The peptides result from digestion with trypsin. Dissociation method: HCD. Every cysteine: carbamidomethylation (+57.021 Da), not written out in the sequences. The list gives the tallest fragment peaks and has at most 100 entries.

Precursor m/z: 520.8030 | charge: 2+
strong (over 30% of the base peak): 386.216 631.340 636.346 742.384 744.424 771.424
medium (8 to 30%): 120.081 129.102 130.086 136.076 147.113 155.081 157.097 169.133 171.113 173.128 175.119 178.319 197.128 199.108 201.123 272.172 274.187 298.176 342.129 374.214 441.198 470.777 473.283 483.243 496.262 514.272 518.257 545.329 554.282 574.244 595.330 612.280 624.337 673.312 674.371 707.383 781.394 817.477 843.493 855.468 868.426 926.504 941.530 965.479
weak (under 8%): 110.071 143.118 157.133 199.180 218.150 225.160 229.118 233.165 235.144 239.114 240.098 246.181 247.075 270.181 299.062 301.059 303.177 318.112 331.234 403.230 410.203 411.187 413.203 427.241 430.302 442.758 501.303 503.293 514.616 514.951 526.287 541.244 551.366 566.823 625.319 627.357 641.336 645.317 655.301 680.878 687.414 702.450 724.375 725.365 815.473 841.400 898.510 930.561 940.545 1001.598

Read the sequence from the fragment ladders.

The precursor's neutral mass is 1039.591 Da, given m/z 520.8030 and charge 2+.

y-ion ladder, read starting at the C-terminus, from H2O plus a proton (19.018):
y1 147.113: +128.095 = K
y2 218.150: +71.037 = A
y3 331.234: +113.084 = L/I
y4 430.302: +99.068 = V
y5 545.329: +115.027 = D
y6 674.371: +129.042 = E
y7 771.424: +97.053 = P
y9 941.530: +170.106 = a gap, perhaps A + V, or G + L/I
Final y -> MH+: 99.07 = V

b series from the N-terminal end, starting value H+ (1.007):
b(n) 157.097: +156.090 = a gap, perhaps R, or G + V
b(n) 270.181: +113.084 = L/I

Between the cleavages of b 157.097 and y 941.530, by the precursor mass: 57.02 = G

Matched to VGLPEDVIAK, 1039.591 Da calc. Note that the steps do not separate L from I.

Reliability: 99%
Assignments: 129.102 [a2] | 130.086 [y1-NH3] | 147.113 [y1] | 157.097 [b2] | 201.123 [y2-NH3] | 218.150 [y2] | 270.181 [b3] | 331.234 [y3] | 342.129 [internal PED] | 386.216 [y7^2] | 430.302 [y4] | 441.198 [internal PEDV] | 442.758 [y8^2] | 545.329 [y5] | 554.282 [internal PEDVI] | 625.319 [internal PEDVIA] | 674.371 [y6] | 771.424 [y7] | 941.530 [y9]
Probably co-isolated: TPVLLDEVR (2+), giving 175.119 [y1] | 199.108 [b2] | 274.187 [y2] | 298.176 [b3] | 403.230 [y3] | 518.257 [y4] | 631.340 [y5] | 744.424 [y6] | 843.493 [y7] | 940.545 [y8]